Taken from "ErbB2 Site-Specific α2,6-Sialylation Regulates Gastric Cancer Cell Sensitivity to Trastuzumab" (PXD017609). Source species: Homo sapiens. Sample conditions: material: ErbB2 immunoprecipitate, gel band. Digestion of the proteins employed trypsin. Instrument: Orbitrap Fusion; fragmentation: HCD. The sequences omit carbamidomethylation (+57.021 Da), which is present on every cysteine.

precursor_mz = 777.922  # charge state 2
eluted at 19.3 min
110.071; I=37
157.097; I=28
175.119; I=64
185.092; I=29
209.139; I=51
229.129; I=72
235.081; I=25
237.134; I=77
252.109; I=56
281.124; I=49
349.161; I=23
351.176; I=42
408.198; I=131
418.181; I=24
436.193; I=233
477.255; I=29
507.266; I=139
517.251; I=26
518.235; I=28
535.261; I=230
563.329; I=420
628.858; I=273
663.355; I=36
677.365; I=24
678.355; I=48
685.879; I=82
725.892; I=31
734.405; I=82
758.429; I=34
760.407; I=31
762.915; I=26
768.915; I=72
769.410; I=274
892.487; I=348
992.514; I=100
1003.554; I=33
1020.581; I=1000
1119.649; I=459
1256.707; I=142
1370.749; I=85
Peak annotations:
110.07 imm. H
157.10 a2
175.12 y1
185.09 b2
209.14 HV-CO internal
229.13 y2-NH3
237.13 HV internal
252.11 NH internal
281.12 b3-H2O
349.16 PNH internal
351.18 NHV internal
408.20 a4
418.18 b4-H2O
436.19 b4
507.27 a5
517.25 b5-H2O
518.24 b5-NH3
535.26 b5
563.33 y5
628.86 y11 2+
663.36 b6
677.37 y12-NH3 2+
678.36 y6
685.88 y12 2+
725.89 y13-NH3 2+
734.41 y13 2+
758.43 b7-H2O
768.92 p-H2O 2+
769.41 p-NH3 2+
892.49 y8
992.51 b9
1003.55 y9-NH3
1020.58 y9
1119.65 y10
1256.71 y11
1370.75 y12
Assignment: SPNHVKITDFGLAR
Assignment confidence: 0.99
Formula: C69H111N21O20 | Monoisotopic mass: 1553.8314 Da